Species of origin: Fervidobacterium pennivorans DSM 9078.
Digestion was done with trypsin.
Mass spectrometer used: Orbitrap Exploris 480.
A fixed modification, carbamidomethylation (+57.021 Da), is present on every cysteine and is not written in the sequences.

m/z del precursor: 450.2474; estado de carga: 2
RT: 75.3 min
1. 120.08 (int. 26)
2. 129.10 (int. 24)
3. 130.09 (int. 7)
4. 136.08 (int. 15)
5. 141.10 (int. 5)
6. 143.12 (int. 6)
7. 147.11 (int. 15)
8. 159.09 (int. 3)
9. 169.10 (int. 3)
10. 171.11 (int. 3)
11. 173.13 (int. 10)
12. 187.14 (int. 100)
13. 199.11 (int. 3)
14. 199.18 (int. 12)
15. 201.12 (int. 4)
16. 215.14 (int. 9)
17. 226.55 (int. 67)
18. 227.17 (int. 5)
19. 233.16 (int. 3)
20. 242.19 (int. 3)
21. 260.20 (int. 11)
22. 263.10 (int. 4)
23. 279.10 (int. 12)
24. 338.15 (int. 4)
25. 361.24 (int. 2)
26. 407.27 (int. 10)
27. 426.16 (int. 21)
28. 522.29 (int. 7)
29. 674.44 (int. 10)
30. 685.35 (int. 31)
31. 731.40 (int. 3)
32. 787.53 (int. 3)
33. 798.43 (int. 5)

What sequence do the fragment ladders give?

With m/z 450.2474 and charge 2+, the precursor has a neutral mass of 898.480 Da.

Starting from water plus a proton (19.018), the y series reads from the C-terminus:
y1 147.11: +128.09 = K
y2 260.20: +113.09 = L/I
y3 407.27: +147.07 = F
y4 522.29: +115.02 = D
y5 685.35: +163.06 = Y
y6 798.43: +113.08 = L/I
Step from the final y ion to the whole peptide (MH+): 101.06 = T

The match is TLYDFLK (calculated mass 898.480 Da). Note that the steps do not separate L from I.

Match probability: 99%
Explained peaks:
120.08,Imm-F
129.10,y1-H2O+
130.09,y1-NH3+
136.08,Imm-Y
147.11,y1+
187.14,a2+
215.14,b2+
260.20,y2+
263.10,internal-DF
279.10,internal-YD
407.27,y3+
426.16,internal-YDF
522.29,y4+
685.35,y5+
798.43,y6+